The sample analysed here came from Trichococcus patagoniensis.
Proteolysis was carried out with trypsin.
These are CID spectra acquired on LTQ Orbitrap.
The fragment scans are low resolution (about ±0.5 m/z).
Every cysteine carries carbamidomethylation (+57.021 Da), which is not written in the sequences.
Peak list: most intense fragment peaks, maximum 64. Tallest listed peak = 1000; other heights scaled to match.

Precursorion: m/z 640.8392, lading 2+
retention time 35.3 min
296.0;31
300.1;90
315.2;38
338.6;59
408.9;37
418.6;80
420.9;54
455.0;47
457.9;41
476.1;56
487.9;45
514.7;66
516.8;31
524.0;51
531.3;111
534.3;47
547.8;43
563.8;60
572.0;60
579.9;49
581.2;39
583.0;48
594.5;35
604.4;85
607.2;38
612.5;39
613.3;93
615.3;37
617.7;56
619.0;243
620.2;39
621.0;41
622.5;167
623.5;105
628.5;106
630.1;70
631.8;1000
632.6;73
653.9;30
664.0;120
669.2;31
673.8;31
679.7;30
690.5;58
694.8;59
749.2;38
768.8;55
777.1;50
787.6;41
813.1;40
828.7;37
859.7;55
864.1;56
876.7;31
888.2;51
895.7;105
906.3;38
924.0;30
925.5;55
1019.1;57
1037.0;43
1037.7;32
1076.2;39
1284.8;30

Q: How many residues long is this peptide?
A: The peptide is 11 residues long.

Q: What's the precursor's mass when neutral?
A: Multiplying (m/z − 1.00728) by 2 gives a neutral mass of 1279.664 Da.

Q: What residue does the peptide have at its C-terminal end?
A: K, lysine.

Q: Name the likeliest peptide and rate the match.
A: ECDVLGIHLPK [0.95]

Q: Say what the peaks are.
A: y8 (876.7); b7 (787.6); b9 (1037.7); precursor-H2O(2+) (631.8)